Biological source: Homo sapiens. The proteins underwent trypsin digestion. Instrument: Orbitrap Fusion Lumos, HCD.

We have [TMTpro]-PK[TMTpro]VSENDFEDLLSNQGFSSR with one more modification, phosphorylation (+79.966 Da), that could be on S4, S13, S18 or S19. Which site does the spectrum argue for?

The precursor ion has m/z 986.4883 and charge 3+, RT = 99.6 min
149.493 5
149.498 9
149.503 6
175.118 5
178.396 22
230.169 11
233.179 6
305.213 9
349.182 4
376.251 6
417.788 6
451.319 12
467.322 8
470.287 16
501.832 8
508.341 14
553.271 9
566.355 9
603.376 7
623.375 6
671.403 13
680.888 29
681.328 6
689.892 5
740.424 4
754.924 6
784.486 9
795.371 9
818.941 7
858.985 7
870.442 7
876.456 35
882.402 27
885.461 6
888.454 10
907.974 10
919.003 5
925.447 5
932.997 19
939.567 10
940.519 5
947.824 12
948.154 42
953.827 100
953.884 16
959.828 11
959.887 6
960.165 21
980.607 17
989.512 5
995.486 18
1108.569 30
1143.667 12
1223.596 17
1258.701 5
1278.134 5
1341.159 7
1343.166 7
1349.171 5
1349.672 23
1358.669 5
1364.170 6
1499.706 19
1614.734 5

The modified site is S4, giving [TMTpro]-PK[TMTpro]VS[Phospho]ENDFEDLLSNQGFSSR. y(8)+ at 882.402, y(10)+ at 1108.569 and y(13)+ at 1499.706 will fit S4 but will not fit S13. Judged by y(8)+ at 882.402, y(10)+ at 1108.569 and y(13)+ at 1499.706, the fit is to S4 and not to S18. The ion evidence from y(8)+ at 882.402, y(10)+ at 1108.569 and y(13)+ at 1499.706 matches a modified S4 and not a modification on S19.

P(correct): 99%
Fragment matches: 175.12 y(1)+; 305.21 whole tag; 349.18 y(3)+; 417.79 b(2)++; 467.32 b(3)++; 501.83 b(4)-H3PO4++; 553.27 y(5)+; 566.36 b(5)-H3PO4++; 623.38 b(6)-H3PO4++; 680.89 b(7)-H3PO4++; 681.33 y(6)+; 795.37 y(7)+; 818.94 b(9)-H3PO4++; 876.46 b(10)-H3PO4++; 882.40 y(8)+; 925.45 b(10)++; 933.00 b(11)-H3PO4++; 953.83 prec-H3PO4+++; 995.49 y(9)+; 1108.57 y(10)+; 1223.60 y(11)+; 1499.71 y(13)+; 1614.73 y(14)+